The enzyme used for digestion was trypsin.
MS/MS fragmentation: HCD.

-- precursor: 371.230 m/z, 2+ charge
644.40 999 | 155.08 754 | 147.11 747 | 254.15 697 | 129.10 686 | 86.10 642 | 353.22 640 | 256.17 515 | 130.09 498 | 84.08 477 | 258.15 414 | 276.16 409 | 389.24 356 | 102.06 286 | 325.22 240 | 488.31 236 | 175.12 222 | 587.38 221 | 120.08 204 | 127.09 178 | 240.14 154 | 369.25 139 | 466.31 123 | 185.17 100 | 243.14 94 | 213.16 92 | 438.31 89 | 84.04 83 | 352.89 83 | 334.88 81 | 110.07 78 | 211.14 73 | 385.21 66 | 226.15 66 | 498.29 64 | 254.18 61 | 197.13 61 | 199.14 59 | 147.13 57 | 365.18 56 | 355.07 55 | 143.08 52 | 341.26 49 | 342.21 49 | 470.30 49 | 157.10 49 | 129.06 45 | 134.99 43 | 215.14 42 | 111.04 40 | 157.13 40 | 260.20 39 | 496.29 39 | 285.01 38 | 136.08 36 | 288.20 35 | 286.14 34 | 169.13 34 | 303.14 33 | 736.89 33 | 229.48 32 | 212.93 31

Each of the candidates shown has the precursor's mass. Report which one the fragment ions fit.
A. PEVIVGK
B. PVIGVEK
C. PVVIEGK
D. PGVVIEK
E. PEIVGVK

Selected: D, PGVVIEK.

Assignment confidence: 99%
Fragment assignments: immonium E-H2O = 84.04, immonium K-NH3 = 84.08, immonium L/I = 86.10, immonium E = 102.06, a2+ = 127.09, y1-H2O+ = 129.10, y1-NH3+ = 130.09, y1+ = 147.11, b2+ = 155.08, internal GV = 157.10, internal VI-CO = 185.17, internal VV = 199.14, internal VI = 213.16, internal IE-CO = 215.14, a3+ = 226.15, internal IE = 243.14, b3+ = 254.15, internal GVV = 256.17, y2-H2O+ = 258.15, y2+ = 276.16, a4+ = 325.22, internal VIE = 342.21, b4+ = 353.22, internal GVVI = 369.25, y3+ = 389.24, a5+ = 438.31, b5+ = 466.31, y4-H2O+ = 470.30, y4+ = 488.31, y5+ = 587.38, y6+ = 644.40